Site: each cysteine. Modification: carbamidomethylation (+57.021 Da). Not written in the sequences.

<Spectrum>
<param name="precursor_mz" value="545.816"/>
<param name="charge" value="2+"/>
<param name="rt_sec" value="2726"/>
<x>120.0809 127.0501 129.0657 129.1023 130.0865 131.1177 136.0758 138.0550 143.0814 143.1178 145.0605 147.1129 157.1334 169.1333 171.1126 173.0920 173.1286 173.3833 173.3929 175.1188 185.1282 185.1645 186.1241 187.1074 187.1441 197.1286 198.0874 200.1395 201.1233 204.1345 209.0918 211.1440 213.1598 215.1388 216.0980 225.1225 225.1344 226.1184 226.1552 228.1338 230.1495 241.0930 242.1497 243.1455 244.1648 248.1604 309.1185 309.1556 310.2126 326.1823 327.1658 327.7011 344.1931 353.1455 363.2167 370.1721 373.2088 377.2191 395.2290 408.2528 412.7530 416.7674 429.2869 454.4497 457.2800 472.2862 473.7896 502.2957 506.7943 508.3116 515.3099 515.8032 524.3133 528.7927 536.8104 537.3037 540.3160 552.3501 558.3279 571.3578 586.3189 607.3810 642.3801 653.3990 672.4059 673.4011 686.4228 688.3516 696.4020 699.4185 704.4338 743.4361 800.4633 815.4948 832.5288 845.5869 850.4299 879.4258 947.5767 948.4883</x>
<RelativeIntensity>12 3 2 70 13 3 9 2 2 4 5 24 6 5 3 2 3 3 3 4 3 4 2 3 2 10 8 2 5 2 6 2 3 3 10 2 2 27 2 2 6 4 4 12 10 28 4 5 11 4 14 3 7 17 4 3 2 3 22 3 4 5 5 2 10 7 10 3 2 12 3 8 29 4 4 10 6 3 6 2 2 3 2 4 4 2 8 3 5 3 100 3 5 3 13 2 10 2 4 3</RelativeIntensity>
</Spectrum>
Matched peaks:
| m/z | ion |
|---|---|
| 120.0809 | imm. F |
| 129.1023 | y1-18 |
| 130.0865 | y1-17 |
| 145.0605 | b1 |
| 147.1129 | y1 |
| 230.1495 | y2-18 |
| 241.0930 | b2-18 |
| 248.1604 | y2 |
| 310.2126 | PVI internal |
| 370.1721 | b3-17 |
| 377.2191 | y3-18 |
| 395.2290 | y3 |
| 408.2528 | y7-17(2+) |
| 416.7674 | y7(2+) |
| 457.2800 | PVIF internal |
| 473.7896 | y8(2+) |
| 508.3116 | y4 |
| 536.8104 | parent-18(2+) |
| 537.3037 | parent-17(2+) |
| 558.3279 | PVIFT internal |
| 607.3810 | y5 |
| 686.4228 | y6-18 |
| 696.4020 | b6 |
| 704.4338 | y6 |
| 815.4948 | y7-17 |
| 832.5288 | y7 |
Rank 1: (+43.01)-TNKPVIFTK (probable, 90%)
Chemical formula: C50H83N13O14; Theoretical neutral mass: 1089.6182 Da; Backbone bonds with an ion: 8 of 8; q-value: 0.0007; Observed mass: 1089.617 Da

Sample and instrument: Sample conditions: organism: human gut microbiota; material: fecal microbes (stool). The proteins had been digested by trypsin. Acquisition details: instrument Orbitrap Fusion, fragmentation HCD.